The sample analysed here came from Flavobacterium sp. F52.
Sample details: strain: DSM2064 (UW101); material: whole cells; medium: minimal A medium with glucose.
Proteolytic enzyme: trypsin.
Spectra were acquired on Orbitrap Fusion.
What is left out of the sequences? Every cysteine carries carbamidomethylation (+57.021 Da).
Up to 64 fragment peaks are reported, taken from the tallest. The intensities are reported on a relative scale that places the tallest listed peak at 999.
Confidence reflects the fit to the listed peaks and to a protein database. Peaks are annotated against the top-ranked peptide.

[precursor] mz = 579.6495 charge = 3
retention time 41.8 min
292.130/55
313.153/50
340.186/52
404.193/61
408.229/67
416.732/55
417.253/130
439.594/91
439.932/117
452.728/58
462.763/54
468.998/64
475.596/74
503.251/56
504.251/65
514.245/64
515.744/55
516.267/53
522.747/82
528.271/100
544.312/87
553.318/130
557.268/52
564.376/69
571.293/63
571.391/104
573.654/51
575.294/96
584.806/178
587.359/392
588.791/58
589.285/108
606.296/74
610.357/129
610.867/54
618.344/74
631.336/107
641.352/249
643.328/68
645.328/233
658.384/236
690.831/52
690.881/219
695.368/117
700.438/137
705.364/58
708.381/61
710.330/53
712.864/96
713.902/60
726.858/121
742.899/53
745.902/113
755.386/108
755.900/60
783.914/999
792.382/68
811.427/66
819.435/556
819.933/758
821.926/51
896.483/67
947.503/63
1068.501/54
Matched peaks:
708.381 y5
528.271 y8²⁺ +AFE
584.806 y9²⁺ +L
641.352 y10²⁺ +L
690.881 y11²⁺ +V
783.914 y13²⁺ +GE
819.435 y14²⁺ +A
573.654 prec-H2O³⁺
819.933 y14²⁺ M+1
Suggested sequence: VAGEVLLAFETEFRR
Est. probability: 50%
Also possible: VAGEVLIAFETEFRR (confidence 50%)
The I/L forms fit the peaks equally well.
Neutral mass: 1735.927 Da